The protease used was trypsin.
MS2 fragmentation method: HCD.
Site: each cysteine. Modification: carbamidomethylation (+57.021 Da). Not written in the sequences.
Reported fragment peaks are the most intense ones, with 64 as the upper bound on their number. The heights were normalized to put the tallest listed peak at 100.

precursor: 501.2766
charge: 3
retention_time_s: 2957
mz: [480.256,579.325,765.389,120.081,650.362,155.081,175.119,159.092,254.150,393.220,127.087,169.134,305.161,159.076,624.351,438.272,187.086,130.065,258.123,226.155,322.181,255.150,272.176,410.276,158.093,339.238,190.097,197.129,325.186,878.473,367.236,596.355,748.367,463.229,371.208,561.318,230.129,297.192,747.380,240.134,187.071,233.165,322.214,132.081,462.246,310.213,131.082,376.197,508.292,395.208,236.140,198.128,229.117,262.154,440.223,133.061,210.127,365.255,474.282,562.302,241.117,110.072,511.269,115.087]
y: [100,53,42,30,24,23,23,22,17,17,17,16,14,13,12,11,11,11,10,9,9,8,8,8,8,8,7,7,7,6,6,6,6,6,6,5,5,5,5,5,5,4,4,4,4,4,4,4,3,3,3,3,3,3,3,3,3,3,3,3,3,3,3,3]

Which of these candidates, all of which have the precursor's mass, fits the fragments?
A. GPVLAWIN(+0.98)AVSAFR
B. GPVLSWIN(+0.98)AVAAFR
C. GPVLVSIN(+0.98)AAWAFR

A; GPVLAWIN(+0.98)AVSAFR.

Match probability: 0.99
Assignments: {"120.081": "immonium F", "127.087": "a2", "131.082": "internal SA-CO", "155.081": "b2", "158.093": "y1-NH3", "159.076": "internal SA", "159.092": "immonium W", "169.134": "internal PV-CO", "175.119": "y1", "187.071": "internal N(+0.98)A", "197.129": "internal PV", "226.155": "a3", "229.117": "internal IN(+0.98)", "230.129": "internal AW-CO", "236.140": "b3-H2O", "254.150": "b3", "258.123": "internal AW", "305.161": "y2-NH3", "310.213": "internal PVL", "339.238": "a4", "367.236": "b4", "371.208": "internal LAW", "376.197": "y3-NH3", "410.276": "a5", "438.272": "b5", "462.246": "y4-H2O", "463.229": "y4-NH3", "480.256": "y4", "561.318": "y5-H2O", "562.302": "y5-NH3", "579.325": "y5", "596.355": "a6", "624.351": "b6", "650.362": "y6", "747.380": "y7-H2O", "748.367": "y7-NH3", "765.389": "y7", "878.473": "y8"}